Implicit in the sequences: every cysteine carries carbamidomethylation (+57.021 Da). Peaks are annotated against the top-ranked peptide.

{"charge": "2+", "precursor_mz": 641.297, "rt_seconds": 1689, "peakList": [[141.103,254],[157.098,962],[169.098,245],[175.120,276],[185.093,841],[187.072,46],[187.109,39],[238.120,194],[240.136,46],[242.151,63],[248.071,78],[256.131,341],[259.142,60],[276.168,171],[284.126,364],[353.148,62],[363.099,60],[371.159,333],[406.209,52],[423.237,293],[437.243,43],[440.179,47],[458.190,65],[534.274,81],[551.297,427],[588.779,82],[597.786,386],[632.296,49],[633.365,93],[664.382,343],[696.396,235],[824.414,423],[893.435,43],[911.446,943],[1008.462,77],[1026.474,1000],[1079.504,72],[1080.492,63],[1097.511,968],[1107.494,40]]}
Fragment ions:
m/z 175.120: y1 +R
m/z 276.168: y2 +T
m/z 423.237: y3 +F
m/z 551.297: y4 +Q
m/z 664.382: y5 +I
m/z 824.414: y6 +C
m/z 911.446: y7 +S
m/z 1026.474: y8 +D
m/z 1097.511: y9 +A
m/z 597.786: y10²⁺ +P
m/z 185.093: b2 +SP
m/z 256.131: b3 +A
m/z 371.159: b4 +D
m/z 458.190: b5 +S
m/z 1107.494: b10
m/z 259.142: y2-NH3
m/z 406.209: y3-NH3
m/z 534.274: y4-NH3
m/z 893.435: y7-H2O
m/z 1008.462: y8-H2O
m/z 1079.504: y9-H2O
m/z 1080.492: y9-NH3
m/z 588.779: y10-H2O²⁺
m/z 238.120: b3-H2O
m/z 353.148: b4-H2O
m/z 440.179: b5-H2O
m/z 157.098: a2
m/z 632.296: precursor-H2O²⁺
m/z 141.103: PA-CO internal
m/z 169.098: PA internal
m/z 187.072: AD internal
m/z 242.151: IQ internal
m/z 248.071: SC internal
m/z 284.126: PAD internal
m/z 363.099: DSC internal
Candidate: SPADSCIQFTR
Est. probability: 99%
Modified residues: only the fixed ones
Calculated mass: 1280.5819 Da
Backbone bonds with an ion: 10 of 10
Protein: B-cell lymphoma 6 protein (BCL6, P41182)
Position in protein: 3-13
Species: Homo sapiens
Neutral mass: 1280.579 Da
Order not shown by the fragments: none

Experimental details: Species of origin: Homo sapiens. Sample details: material: BCL6 immunocomplex gel band; extract: BCL6 immunoprecipitation, in-gel trypsin digest; treatment: bait: BCL6. Cleavage enzyme: trypsin. Measured on Orbitrap Fusion Lumos (HCD).